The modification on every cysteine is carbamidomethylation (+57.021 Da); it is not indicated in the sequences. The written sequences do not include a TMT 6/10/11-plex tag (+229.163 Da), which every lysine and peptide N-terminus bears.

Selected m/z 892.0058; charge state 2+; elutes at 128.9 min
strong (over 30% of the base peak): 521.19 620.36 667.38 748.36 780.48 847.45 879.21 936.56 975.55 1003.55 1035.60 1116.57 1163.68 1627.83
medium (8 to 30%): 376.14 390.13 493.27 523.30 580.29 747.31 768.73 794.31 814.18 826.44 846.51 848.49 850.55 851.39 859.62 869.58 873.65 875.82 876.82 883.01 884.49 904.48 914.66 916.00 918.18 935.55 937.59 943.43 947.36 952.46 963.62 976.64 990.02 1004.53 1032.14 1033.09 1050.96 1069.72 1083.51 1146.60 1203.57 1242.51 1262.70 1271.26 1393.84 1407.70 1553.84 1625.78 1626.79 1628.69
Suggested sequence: CMVQVGVISGFK (99%)
Modified residues: only the fixed ones; Formula: C74[13C]8H137N17[15N]2O20S2; Monoisotopic mass: 1781.9938 Da; Intensity explained: 60%; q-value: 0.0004; Taxon: Homo sapiens; Measured neutral mass: 1781.997 Da; Order not fixed by the main ion series: none
Interpreted peaks: {"y1": 376.14, "y2": 523.30, "y3": 580.29, "y4": 667.38, "y5": 780.48, "y7": 936.56, "y8": 1035.60, "y9": 1163.68, "y10": 1262.70, "y11": 1393.84, "b1": 390.13, "b2": 521.19, "b3": 620.36, "b4": 748.36, "b5": 847.45, "b6": 904.48, "b7": 1003.55, "b8": 1116.57, "b9": 1203.57, "b11": 1407.70, "a2": 493.27, "parent-H2O++": 883.01, "b5 isotope": 848.49, "y7 isotope": 937.59, "b7 isotope": 1004.53}

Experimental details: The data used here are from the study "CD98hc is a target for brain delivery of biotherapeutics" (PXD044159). This one is from Homo sapiens. The enzyme used for digestion was trypsin. Fragmentation: CID; instrument: Orbitrap Fusion. Low-resolution MS/MS; allow 0.5 m/z on fragment masses.